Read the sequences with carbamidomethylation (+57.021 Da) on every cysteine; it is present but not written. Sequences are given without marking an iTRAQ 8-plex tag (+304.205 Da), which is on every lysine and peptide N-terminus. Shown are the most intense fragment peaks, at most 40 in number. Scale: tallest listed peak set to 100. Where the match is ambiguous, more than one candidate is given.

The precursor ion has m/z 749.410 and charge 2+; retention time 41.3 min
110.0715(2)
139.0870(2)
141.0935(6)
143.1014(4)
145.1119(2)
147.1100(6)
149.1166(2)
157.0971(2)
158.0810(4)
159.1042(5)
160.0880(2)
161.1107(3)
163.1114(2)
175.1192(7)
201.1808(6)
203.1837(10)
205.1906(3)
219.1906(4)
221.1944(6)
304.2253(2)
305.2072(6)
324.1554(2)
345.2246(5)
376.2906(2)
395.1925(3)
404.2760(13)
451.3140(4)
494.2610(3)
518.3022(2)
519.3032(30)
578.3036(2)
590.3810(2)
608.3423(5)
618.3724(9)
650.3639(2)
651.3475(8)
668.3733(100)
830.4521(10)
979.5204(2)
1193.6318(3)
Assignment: VDVPDPPEAVR
Conf.: 99%
Modifications: only the fixed ones; Chemical formula: C59[13C]7H108N17[15N]O21; Calculated mass: 1496.8142 Da; Matched intensity: 68%; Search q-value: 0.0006; Neutral mass: 1496.805 Da; Cleavage: one end was not made by the enzyme
Ions assigned: 175.1192 (y1), 324.1554 (internal PPE), 345.2246 (y3), 376.2906 (a1), 395.1925 (internal PPEA), 404.2760 (b1), 494.2610 (internal PPEAV), 519.3032 (b2), 590.3810 (a3), 618.3724 (b3), 650.3639 (y6-H2O), 651.3475 (y6-NH3), 668.3733 (y6), 830.4521 (b5), 979.5204 (y9)

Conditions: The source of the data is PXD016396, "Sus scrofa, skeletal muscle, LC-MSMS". The sample comes from Sus scrofa domesticus. Experimental condition: run type: fraction series; strain: Duroc x Landrace x Large White crossbred; material: longissimus dorsi skeletal muscle; multiplexed diets: control (1.31% lysine), lysine deficiency (0.83% lysine), lysine rescue, pooled reference; fraction: 8. Enzyme used for proteolysis: trypsin. Acquired on Orbitrap Fusion with HCD.